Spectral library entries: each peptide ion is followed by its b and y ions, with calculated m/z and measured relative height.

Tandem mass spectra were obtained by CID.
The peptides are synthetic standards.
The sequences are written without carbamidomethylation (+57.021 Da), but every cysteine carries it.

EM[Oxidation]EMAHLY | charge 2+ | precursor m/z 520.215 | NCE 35
182.081 | 27 <y1+>
277.085 | 3 <b2+>
295.165 | 8 <y2+>
373.136 | 4 <b6++>
382.176 | 1 <y6++>
406.128 | 1 <b3+>
429.678 | 10 <b7++>
432.224 | 39 <y3+>
455.694 | 8 <y7++>
503.261 | 100 <y4+>
608.205 | 1 <b5+>
634.302 | 40 <y5+>
745.264 | 12 <b6+>
763.344 | 34 <y6+>
858.348 | 8 <b7+>

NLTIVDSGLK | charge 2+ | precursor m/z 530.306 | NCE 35
228.134 | 24 <b2+>
329.182 | 9 <b3+>
404.250 | 3 <y4+>
416.742 | 2 <y8++>
442.266 | 4 <b4+>
473.284 | 2 <y9++>
519.277 | 6 <y5+>
541.334 | 2 <b5+>
618.346 | 25 <y6+>
656.361 | 2 <b6+>
731.430 | 30 <y7+>
832.477 | 100 <y8+>
913.499 | 3 <b9+>

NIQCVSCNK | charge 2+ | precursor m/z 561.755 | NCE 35
228.134 | 22 <b2+>
261.156 | 7 <y2+>
304.147 | 2 <y5++>
356.193 | 18 <b3+>
421.186 | 23 <y3+>
448.192 | 46 <y7++>
504.734 | 13 <y8++>
508.218 | 67 <y4+>
516.224 | 18 <b4+>
607.287 | 18 <y5+>
615.292 | 30 <b5+>
702.324 | 12 <b6+>
767.317 | 63 <y6+>
862.355 | 6 <b7+>
895.376 | 100 <y7+>
976.398 | 11 <b8+>

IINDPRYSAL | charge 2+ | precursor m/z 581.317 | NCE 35
203.139 | 3 <y2+>
227.175 | 24 <b2+>
341.218 | 11 <b3+>
353.698 | 2 <y6++>
355.203 | 2 <b6++>
411.211 | 2 <y7++>
436.735 | 1 <b7++>
453.234 | 4 <y4+>
456.245 | 36 <b4+>
468.233 | 14 <y8++>
480.251 | 2 <b8++>
515.769 | 38 <b9++>
524.775 | 12 <y9++>
553.298 | 26 <b5+>
609.336 | 2 <y5+>
706.388 | 64 <y6+>
709.399 | 6 <b6+>
821.415 | 15 <y7+>
872.462 | 3 <b7+>
935.458 | 100 <y8+>
959.495 | 9 <b8+>
1030.532 | 11 <b9+>
1048.542 | 3 <y9+>

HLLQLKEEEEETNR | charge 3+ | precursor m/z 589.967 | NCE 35
175.119 | 2 <y1+>
195.608 | 2 <y3++>
251.150 | 18 <b2+>
260.130 | 2 <y4++>
289.162 | 3 <y2+>
303.192 | 1 <b5++>
324.651 | 1 <y5++>
364.234 | 4 <b3+>
389.172 | 5 <y6++>
390.210 | 11 <y3+>
431.761 | 5 <b7++>
453.694 | 4 <y7++>
492.293 | 10 <b4+>
496.282 | 11 <b8++>
518.215 | 3 <y8++>
519.252 | 21 <y4+>
560.803 | 11 <b9++>
582.262 | 9 <y9++>
605.377 | 15 <b5+>
625.325 | 3 <b10++>
638.804 | 11 <y10++>
648.295 | 18 <y5+>
689.846 | 4 <b11++>
702.834 | 8 <y11++>
733.472 | 9 <b6+>
740.370 | 4 <b12++>
759.376 | 100 <y12++>
777.337 | 20 <y6+>
797.391 | 3 <b13++>
815.918 | 30 <y13++>
906.380 | 14 <y7+>
991.557 | 2 <b8+>
1035.422 | 13 <y8+>
1163.517 | 3 <y9+>

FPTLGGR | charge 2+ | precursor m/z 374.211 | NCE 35
201.627 | 4 <y4++>
232.140 | 2 <y2+>
245.128 | 44 <b2+>
252.150 | 6 <y5++>
289.162 | 35 <y3+>
300.677 | 100 <y6++>
346.176 | 8 <b3+>
402.246 | 19 <y4+>
459.260 | 5 <b4+>
503.294 | 75 <y5+>
600.346 | 15 <y6+>

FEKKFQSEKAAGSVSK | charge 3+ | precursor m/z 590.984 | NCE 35
234.145 | 10 <y2+>
274.656 | 1 <y6++>
277.118 | 11 <b2+>
333.213 | 2 <y3+>
374.222 | 7 <y8++>
405.213 | 4 <b3+>
420.245 | 2 <y4+>
438.743 | 7 <y9++>
448.237 | 1 <b7++>
477.267 | 15 <y5+>
482.259 | 12 <y10++>
512.759 | 13 <b8++>
533.308 | 9 <b4+>
546.288 | 5 <y11++>
548.304 | 29 <y6+>
576.806 | 36 <b9++>
612.325 | 15 <b10++>
619.341 | 70 <y7+>
647.843 | 9 <b11++>
676.354 | 6 <b12++>
680.377 | 5 <b5+>
683.870 | 100 <y13++>
719.870 | 4 <b13++>
747.436 | 85 <y8+>
769.404 | 41 <b14++>
808.435 | 8 <b6+>
812.920 | 32 <b15++>
876.479 | 8 <y9+>
895.467 | 2 <b7+>
963.511 | 6 <y10+>
1024.510 | 9 <b8+>
1238.638 | 3 <y12+>